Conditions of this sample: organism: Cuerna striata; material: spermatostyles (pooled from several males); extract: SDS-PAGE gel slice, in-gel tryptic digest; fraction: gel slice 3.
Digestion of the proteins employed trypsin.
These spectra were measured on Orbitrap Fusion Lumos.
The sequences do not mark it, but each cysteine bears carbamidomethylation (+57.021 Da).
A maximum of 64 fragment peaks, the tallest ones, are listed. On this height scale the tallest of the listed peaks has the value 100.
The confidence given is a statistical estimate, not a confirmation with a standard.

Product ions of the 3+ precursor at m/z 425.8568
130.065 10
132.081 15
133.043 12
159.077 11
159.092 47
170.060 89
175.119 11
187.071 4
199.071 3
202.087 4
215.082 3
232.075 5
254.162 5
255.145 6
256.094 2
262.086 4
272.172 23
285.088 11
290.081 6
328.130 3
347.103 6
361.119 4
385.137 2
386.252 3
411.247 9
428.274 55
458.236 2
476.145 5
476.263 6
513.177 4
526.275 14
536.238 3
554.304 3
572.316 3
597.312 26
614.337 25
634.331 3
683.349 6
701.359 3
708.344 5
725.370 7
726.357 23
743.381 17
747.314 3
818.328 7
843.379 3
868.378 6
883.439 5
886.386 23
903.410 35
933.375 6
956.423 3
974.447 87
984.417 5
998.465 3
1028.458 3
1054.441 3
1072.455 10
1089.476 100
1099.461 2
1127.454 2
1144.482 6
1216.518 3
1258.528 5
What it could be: {"WDACEADRPR": "99%"}
Mods: only the fixed ones; Formula: C52H78N18O18S; Precursor error: +1.8 ppm; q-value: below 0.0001; From protein: Amine oxidase domain-containing protein (g.28406, A0A1B6GBZ3); Observed mass: 1274.549 Da
Assigned peaks:
133.043  immonium C(cam)
159.077  DA-CO internal
159.092  immonium W
175.119  y1
187.071  DA internal
232.075  AC internal
254.162  y2-H2O
255.145  y2-NH3
262.086  CE-CO internal
272.172  y2
290.081  CE internal
347.103  DAC internal
361.119  ACE internal
411.247  y3-NH3
428.274  y3
476.145  DACE internal
526.275  y4-NH3
536.238  y9-H2O 2+
597.312  y5-NH3
614.337  y5
725.370  y6-H2O
726.357  y6-NH3
743.381  y6
886.386  y7-NH3
903.410  y7
974.447  y8
1072.455  y9-NH3
1089.476  y9